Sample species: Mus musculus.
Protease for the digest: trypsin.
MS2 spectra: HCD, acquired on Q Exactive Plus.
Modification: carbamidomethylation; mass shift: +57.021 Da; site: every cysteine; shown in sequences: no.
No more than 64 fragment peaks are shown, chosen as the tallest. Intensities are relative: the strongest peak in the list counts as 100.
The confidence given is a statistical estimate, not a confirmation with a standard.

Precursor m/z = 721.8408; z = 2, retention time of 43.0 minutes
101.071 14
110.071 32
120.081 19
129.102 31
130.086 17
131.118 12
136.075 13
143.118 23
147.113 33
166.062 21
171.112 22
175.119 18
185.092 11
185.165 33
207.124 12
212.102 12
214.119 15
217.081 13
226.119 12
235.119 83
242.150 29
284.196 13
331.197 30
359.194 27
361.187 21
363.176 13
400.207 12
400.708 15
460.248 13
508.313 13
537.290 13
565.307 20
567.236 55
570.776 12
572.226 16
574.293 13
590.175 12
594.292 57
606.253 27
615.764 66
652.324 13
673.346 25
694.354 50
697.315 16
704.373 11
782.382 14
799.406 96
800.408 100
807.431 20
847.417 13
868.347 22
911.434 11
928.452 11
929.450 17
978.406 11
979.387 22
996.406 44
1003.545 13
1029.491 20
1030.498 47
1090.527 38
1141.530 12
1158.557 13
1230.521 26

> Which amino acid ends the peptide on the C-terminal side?
Lysine, symbol K.

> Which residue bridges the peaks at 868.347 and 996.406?
The interval measures 128.059 and matches glutamine (Q), residue mass 128.059.

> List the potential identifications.
VIPHQFDSCPDK - confident

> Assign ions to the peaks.
y1 = 147.113, y3 = 359.194, y5 = 606.253, y7 = 868.347, y8 = 996.406, y9^2+ = 567.236, y10 = 1230.521, y10^2+ = 615.764, y1-H2O = 129.102, y1-NH3 = 130.086, y8-H2O = 978.406, y8-NH3 = 979.387, a2 = 185.165, PHQ internal = 363.176, imm(Q) = 101.071, imm(H) = 110.071, imm(F) = 120.081
Further peaks fit a co-eluting peptide: GLLQTEPQNNQAK (2+, m/z 720.88): b2 = 171.112, b3 = 284.196, y4 = 460.248, y5 = 574.293, y7 = 799.406, y8 = 928.452, y9 = 1029.491